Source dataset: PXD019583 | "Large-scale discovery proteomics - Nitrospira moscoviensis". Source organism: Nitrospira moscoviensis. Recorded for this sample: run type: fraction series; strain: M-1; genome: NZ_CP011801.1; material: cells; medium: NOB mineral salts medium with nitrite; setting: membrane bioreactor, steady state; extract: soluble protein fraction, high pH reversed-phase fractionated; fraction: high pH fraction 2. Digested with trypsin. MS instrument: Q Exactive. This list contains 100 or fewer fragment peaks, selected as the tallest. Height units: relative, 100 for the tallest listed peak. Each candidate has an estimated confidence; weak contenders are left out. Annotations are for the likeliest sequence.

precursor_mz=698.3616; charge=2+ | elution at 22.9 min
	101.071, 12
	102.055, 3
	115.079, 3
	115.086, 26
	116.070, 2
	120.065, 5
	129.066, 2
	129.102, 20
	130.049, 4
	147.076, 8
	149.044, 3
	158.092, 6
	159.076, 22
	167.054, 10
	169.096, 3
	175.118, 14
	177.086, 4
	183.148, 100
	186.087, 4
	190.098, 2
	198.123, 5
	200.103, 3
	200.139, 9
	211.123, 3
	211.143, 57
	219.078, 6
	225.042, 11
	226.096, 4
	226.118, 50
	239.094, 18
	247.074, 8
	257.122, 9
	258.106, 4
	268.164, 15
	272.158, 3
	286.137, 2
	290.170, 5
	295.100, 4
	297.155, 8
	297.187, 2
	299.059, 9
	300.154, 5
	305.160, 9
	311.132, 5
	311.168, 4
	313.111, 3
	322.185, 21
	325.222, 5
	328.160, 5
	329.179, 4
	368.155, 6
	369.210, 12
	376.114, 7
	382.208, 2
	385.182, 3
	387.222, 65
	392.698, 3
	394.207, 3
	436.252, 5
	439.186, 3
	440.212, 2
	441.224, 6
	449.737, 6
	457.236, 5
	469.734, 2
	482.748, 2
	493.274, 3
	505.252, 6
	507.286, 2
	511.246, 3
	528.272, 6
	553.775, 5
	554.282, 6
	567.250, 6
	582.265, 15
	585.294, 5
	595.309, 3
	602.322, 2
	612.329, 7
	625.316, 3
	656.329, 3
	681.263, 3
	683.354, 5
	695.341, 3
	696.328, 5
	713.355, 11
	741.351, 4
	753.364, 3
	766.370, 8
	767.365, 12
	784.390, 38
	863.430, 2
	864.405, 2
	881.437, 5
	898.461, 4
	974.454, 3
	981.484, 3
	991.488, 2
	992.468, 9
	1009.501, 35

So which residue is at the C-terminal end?
T, threonine.

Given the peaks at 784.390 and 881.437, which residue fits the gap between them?
Observed difference: 97.047. Matching residue: proline (P). Residue mass: 97.053.

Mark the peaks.
120.065 y1, 177.086 y2, 290.170 y3, 387.222 y4, 612.329 y6, 200.139 b2, 329.179 b3, 457.236 b4, 528.272 b5, 585.294 b6, 713.355 b7, 784.390 b8, 392.698 b8^2, 881.437 b9, 441.224 b9^2, 1009.501 b10, 505.252 b10^2, 553.775 b11^2, 102.055 y1-H2O, 159.076 y2-H2O, 272.158 y3-H2O, 369.210 y4-H2O, 595.309 y6-NH3, 311.168 b3-H2O, 440.212 b4-NH3, 511.246 b5-NH3, 695.341 b7-H2O, 696.328 b7-NH3, 766.370 b8-H2O, 767.365 b8-NH3, 863.430 b9-H2O, 864.405 b9-NH3, 991.488 b10-H2O, 992.468 b10-NH3, 257.122 internal QAG, 268.164 internal PIG, 297.155 internal QAP, 328.160 internal AGQA, 385.182 internal QAGQ, 394.207 internal APQP, 436.252 internal PQPI, 493.274 internal PQPIG, 101.071 immonium Q

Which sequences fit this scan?
AKEQAGQAPQPIGT
Conf.: 99%
Other contenders: none in contention

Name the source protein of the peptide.
Uncharacterized protein (NITMOv2_3622, A0A0K2GGQ1), residues 580 to 593.

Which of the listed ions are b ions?
b2, b3, b4, b5, b6, b7, b8, b9, b10 and b11.